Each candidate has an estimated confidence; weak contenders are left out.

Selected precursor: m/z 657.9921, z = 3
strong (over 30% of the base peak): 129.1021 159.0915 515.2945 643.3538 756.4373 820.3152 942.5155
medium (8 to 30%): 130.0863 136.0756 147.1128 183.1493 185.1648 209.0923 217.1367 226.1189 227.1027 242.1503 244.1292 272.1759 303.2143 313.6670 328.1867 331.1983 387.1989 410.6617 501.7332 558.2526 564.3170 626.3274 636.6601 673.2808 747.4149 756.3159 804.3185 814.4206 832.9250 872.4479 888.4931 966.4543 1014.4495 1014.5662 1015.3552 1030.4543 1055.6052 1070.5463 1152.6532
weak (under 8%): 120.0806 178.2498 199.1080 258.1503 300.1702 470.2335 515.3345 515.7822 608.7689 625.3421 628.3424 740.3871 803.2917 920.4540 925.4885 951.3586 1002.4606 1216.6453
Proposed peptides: {"DKNAEDM[+15.9949]PLWIQPDRK": "99%"}
Annotated peaks:
- y1, 147.1128
- y2, 303.2143
- y4, 515.2945
- y4^2, 258.1503
- y5, 643.3538
- y6, 756.4373
- y7, 942.5155
- y8, 1055.6052
- y9, 1152.6532
- b2, 244.1292
- b5, 558.2526
- b6, 673.2808
- b7, 820.3152
- b7^2, 410.6617
- b9, 1030.4543
- b10^2, 608.7689
- y1-18, 129.1021
- y1-17, 130.0863
- y5-18, 625.3421
- y5-17, 626.3274
- y5-17^2, 313.6670
- y7-17, 925.4885
- y15-17^2, 920.4540
- b2-18, 226.1189
- b2-17, 227.1027
- b7-64, 756.3159
- b7-17, 803.2917
- b9-64, 966.4543
- a9, 1002.4606
- precursor-64^3, 636.6601
- internal IQ, 242.1503
- internal LW-28, 272.1759
- internal LW, 300.1702
- imm W, 159.0915

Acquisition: Organism: Prevotella intermedia ATCC 25611 = DSM 20706. Recorded for this sample: strain: ATCC 25611. Proteins were cut into peptides with trypsin. Source instrument: Orbitrap Fusion Lumos.